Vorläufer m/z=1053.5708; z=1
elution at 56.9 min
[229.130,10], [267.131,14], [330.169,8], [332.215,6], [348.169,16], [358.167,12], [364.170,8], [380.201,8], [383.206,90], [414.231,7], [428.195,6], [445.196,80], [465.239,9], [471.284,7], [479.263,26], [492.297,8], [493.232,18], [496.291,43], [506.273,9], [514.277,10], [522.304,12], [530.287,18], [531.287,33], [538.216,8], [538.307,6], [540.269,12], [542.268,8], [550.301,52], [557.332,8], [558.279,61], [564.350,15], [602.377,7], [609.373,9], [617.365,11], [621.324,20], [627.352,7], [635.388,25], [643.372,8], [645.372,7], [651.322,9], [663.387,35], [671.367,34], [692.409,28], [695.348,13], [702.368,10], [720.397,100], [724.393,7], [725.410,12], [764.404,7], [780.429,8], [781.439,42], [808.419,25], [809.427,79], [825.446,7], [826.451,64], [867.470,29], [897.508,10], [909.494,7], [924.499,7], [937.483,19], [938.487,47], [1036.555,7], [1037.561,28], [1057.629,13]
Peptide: SLEDILHQV
Match confidence: near certain
Could also be: none in contention
PTMs: none
Calculated monoisotopic mass: 1052.5502 Da
Error: +12.6 ppm
Backbone bonds with an ion: 5 of 8
From protein: Fibrinogen gamma chain (FGG, P02679)
Protein positions: 68-76
Assigned peaks:
[229.130,10] [?], [267.131,14] [?], [330.169,8] [b(3)], [332.215,6] [?], [348.169,16] [?], [358.167,12] [internal LED], [364.170,8] [?], [380.201,8] [?], [383.206,90] [y(3)], [414.231,7] [?], [428.195,6] [?], [445.196,80] [b(4)], [465.239,9] [?], [471.284,7] [?], [479.263,26] [y(4)-NH3], [492.297,8] [internal ILHQ], [493.232,18] [?], [496.291,43] [y(4)], [506.273,9] [?], [514.277,10] [?], [522.304,12] [?], [530.287,18] [a(5)], [531.287,33] [?], [538.216,8] [?], [538.307,6] [?], [540.269,12] [b(5)-H2O], [542.268,8] [?], [550.301,52] [?], [557.332,8] [?], [558.279,61] [b(5)], [564.350,15] [?], [602.377,7] [?], [609.373,9] [y(5)], [617.365,11] [?], [621.324,20] [?], [627.352,7] [?], [635.388,25] [?], [643.372,8] [a(6)], [645.372,7] [?], [651.322,9] [?], [663.387,35] [?], [671.367,34] [b(6)], [692.409,28] [?], [695.348,13] [?], [702.368,10] [?], [720.397,100] [?], [724.393,7] [y(6)], [725.410,12] [?], [764.404,7] [?], [780.429,8] [a(7)], [781.439,42] [?], [808.419,25] [b(7)], [809.427,79] [?], [825.446,7] [?], [826.451,64] [?], [867.470,29] [?], [897.508,10] [?], [909.494,7] [?], [924.499,7] [?], [937.483,19] [?], [938.487,47] [?], [1036.555,7] [parent-NH3], [1037.561,28] [?], [1057.629,13] [?]

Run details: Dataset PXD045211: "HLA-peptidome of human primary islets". Sample source (organism): Homo sapiens. Sample details: material: pancreatic islets; clinical group: non-diabetic donor; treatment: none (untreated); extract: HLA class I-bound peptides (W6/32 immunoprecipitation). The peptides were not produced by a protease digestion step. Analysis was carried out on timsTOF SCP.